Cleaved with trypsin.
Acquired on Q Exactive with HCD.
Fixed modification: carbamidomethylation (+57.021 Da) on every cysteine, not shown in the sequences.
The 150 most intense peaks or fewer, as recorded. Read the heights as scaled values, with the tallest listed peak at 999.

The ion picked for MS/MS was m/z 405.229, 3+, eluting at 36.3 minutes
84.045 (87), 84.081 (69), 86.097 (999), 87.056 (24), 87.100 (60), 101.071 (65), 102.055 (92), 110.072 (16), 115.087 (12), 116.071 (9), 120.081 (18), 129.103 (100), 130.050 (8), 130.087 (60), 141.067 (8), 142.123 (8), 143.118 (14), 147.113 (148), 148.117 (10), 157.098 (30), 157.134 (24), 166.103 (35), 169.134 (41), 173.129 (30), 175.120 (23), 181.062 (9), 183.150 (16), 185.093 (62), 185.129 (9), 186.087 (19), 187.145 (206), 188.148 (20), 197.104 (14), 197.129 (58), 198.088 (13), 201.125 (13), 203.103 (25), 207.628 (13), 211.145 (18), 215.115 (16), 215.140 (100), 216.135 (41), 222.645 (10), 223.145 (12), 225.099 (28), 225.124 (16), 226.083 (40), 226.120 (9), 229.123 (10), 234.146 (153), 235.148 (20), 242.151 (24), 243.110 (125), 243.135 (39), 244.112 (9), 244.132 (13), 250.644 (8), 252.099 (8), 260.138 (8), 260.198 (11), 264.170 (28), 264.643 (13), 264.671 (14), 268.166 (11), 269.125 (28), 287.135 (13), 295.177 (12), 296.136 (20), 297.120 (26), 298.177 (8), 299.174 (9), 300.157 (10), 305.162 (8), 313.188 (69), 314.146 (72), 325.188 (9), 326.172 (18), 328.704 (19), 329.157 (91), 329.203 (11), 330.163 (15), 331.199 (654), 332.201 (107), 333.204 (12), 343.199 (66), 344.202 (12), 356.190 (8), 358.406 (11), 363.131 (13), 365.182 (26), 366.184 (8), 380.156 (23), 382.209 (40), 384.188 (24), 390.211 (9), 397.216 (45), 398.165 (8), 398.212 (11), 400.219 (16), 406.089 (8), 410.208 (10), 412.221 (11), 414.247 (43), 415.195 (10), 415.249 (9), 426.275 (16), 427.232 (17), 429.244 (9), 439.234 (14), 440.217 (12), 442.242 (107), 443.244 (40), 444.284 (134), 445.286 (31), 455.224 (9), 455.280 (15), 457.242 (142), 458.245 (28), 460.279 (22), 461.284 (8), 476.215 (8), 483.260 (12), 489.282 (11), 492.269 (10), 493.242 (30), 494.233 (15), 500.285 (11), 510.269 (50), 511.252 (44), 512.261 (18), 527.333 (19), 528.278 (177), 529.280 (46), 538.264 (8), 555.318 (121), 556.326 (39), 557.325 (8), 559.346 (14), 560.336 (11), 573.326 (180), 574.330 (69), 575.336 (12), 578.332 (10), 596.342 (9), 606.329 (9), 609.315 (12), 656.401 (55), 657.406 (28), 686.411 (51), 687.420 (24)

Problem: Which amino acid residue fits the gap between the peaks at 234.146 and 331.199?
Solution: Spacing 97.053 -> proline (P), residue mass 97.053.

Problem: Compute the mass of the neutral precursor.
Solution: Subtract 1.00728 from the m/z and multiply the result by 3: 1212.665 Da.

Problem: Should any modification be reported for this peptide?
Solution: No modifications to list.

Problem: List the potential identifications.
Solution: TIQNALELPSK
Match probability: 99%

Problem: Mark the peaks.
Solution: 84.045 (Imm-E-H2O), 84.081 (Imm-K-NH3), 86.097 (Imm-L/I), 87.056 (Imm-N), 87.100 (Imm-L/I isotope), 101.071 (Imm-Q), 102.055 (Imm-E), 129.103 (y1-H2O), 130.087 (y1-NH3), 147.113 (y1), 148.117 (y1 isotope), 157.098 (y3-H2O^2), 157.134 (int(AL-CO)), 166.103 (y3^2), 183.150 (int(LP-CO)), 185.093 (int(PS)), 185.129 (int(AL)), 186.087 (int(NA)), 187.145 (a2), 188.148 (a2 isotope), 197.129 (b2-H2O), 211.145 (int(LP)), 215.115 (int(QN-CO)), 215.140 (b2), 216.135 (y2-H2O), 222.645 (y4^2), 225.124 (int(LE-H2O)), 234.146 (y2), 235.148 (y2 isotope), 242.151 (int(IQ)), 243.110 (int(QN)), 243.135 (int(LE)), 244.112 (int(QN) isotope), 298.177 (int(LPS)), 299.174 (int(NAL)), 313.188 (y3-H2O), 314.146 (int(QNA)), 325.188 (b3-H2O), 326.172 (b3-NH3), 331.199 (y3), 332.201 (y3 isotope), 333.204 (y3 2nd isotope), 343.199 (b3), 344.202 (b3 isotope), 426.275 (y4-H2O), 427.232 (int(IQNA)), 429.244 (a4), 439.234 (b4-H2O), 440.217 (b4-NH3), 444.284 (y4), 445.286 (y4 isotope), 457.242 (b4), 458.245 (b4 isotope), 500.285 (a5), 510.269 (b5-H2O), 511.252 (b5-NH3), 528.278 (b5), 529.280 (b5 isotope), 555.318 (y5-H2O), 556.326 (y5-H2O isotope), 557.325 (y5-H2O 2nd isotope), 573.326 (y5), 574.330 (y5 isotope), 575.336 (y5 2nd isotope), 686.411 (y6), 687.420 (y6 isotope)
Another precursor seems to contribute: GRDIIPVEALK [z=3] - 260.198 (y2), 329.157 (b3), 442.242 (b4), 460.279 (y4), 559.346 (y5), 656.401 (y6)